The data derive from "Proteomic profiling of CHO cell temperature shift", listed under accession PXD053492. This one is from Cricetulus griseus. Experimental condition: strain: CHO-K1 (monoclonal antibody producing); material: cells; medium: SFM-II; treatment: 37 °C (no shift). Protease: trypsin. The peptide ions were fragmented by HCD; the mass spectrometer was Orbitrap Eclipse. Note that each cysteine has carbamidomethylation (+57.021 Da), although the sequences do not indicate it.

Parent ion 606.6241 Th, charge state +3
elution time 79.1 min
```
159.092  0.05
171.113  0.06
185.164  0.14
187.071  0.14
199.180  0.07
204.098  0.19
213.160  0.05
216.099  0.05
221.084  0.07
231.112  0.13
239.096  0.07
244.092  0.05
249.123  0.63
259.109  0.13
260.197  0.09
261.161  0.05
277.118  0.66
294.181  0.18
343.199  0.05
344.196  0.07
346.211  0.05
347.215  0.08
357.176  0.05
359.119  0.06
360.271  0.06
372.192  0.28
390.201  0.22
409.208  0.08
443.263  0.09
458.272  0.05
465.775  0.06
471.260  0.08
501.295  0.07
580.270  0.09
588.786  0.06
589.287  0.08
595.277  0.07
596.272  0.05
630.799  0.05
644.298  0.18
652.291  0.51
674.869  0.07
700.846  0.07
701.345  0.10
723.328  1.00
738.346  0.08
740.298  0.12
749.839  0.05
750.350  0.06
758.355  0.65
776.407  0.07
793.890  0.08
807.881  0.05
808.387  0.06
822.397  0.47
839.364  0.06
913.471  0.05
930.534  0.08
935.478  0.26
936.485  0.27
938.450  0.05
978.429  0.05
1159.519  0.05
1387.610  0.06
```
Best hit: KAYWQVHMDQLDVAN [confident]
Error: -3.4 ppm
Matched intensity: 20%
Cleavages seen: 7 of 14
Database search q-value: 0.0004
Protein's organism: Cricetulus griseus
Cleavage: one end was not made by the enzyme
Residues the ladder does not order: K1-V6, M8-D9, A14-N15
Marked peaks:
| m/z | ion |
|---|---|
| 159.092 | imm(W) |
| 187.071 | y2-NH3 |
| 204.098 | y2 |
| 580.270 | b9++ |
| 644.298 | b10++ |
| 700.846 | b11++ |
| 701.345 | b11++ 13C |
| 749.839 | b12-NH3++ |
| 758.355 | b12++ |
| 776.407 | b6 |
| 807.881 | b13++ |
| 808.387 | b13++ 13C |
| 913.471 | b7 |
| 1159.519 | b9 |